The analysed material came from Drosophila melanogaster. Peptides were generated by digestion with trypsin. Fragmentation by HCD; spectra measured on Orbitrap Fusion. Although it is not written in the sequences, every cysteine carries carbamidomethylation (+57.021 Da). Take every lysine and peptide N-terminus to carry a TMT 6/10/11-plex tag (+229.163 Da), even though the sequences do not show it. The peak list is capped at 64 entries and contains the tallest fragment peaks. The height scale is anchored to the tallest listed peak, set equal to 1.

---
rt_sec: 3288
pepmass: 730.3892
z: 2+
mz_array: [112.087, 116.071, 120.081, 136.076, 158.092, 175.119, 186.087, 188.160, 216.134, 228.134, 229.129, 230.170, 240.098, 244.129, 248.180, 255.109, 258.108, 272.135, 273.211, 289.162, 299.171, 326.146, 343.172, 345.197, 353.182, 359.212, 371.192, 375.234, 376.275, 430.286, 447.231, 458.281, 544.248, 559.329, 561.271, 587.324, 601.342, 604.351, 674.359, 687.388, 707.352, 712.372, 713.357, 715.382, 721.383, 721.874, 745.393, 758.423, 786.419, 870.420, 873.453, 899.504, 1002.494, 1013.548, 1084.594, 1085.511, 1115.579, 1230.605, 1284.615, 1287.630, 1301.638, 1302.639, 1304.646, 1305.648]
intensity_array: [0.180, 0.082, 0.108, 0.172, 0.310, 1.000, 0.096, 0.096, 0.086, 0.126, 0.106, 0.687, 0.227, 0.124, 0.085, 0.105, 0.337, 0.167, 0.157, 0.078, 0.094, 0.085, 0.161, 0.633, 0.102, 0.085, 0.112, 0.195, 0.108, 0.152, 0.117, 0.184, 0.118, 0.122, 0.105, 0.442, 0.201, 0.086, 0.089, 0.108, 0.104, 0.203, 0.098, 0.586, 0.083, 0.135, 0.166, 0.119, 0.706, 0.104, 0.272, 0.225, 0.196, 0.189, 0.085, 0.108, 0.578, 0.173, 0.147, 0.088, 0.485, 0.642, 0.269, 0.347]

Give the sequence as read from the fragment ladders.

Charge 2+ and m/z 730.3892 put the neutral mass of the precursor at 1458.764 Da.

y ions read from the C-terminal end; the starting point is water plus a proton (19.018):
y1 175.119: +156.101 = R
y2 289.162: +114.043 = N
y4 447.231: +158.069 = a gap that fits A + S, or G + T (order open)
y5 561.271: +114.040 = N
y6 674.359: +113.088 = L/I
y7 745.393: +71.034 = A
y8 873.453: +128.060 = Q
y9 1002.494: +129.041 = E
y10 1115.579: +113.085 = L/I
Subtracting the last y ion from MH+: 344.19 = D with the terminal +229.16

With a proton (1.007) as the starting point, the b ladder from the N-terminus reads:
b1 345.197: +344.190 = D with the terminal +229.16
b2 458.281: +113.084 = L/I
b3 587.324: +129.043 = E
b4 715.382: +128.058 = Q
b5 786.419: +71.037 = A
b6 899.504: +113.085 = L/I
b7 1013.548: +114.044 = N

Combined: DLEQALN(158.069 Da)NR. These steps give only the mass of each gap. L = Leu or Ile.

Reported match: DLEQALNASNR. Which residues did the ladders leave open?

Gap 158.069 -> AS (158.069)
The peptide's calculated mass is 1458.763 Da.

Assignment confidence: very high
Peak identities:
m/z 112.087: imm R-NH3
m/z 158.092: y1-NH3
m/z 175.119: y1
m/z 186.087: NA internal
m/z 228.134: LN internal
m/z 230.170: cleaved tag
m/z 240.098: EQ-H2O internal
m/z 258.108: EQ internal
m/z 272.135: y2-NH3
m/z 289.162: y2
m/z 299.171: ALN internal
m/z 345.197: b1
m/z 353.182: LEQ-H2O internal
m/z 371.192: LEQ internal
m/z 430.286: a2
m/z 447.231: y4
m/z 458.281: b2
m/z 544.248: y5-NH3
m/z 559.329: a3
m/z 561.271: y5
m/z 587.324: b3
m/z 674.359: y6
m/z 687.388: a4
m/z 715.382: b4
m/z 721.383: precursor-H2O^2
m/z 721.874: precursor-NH3^2
m/z 745.393: y7
m/z 758.423: a5
m/z 786.419: b5
m/z 873.453: y8
m/z 899.504: b6
m/z 1002.494: y9
m/z 1013.548: b7
m/z 1115.579: y10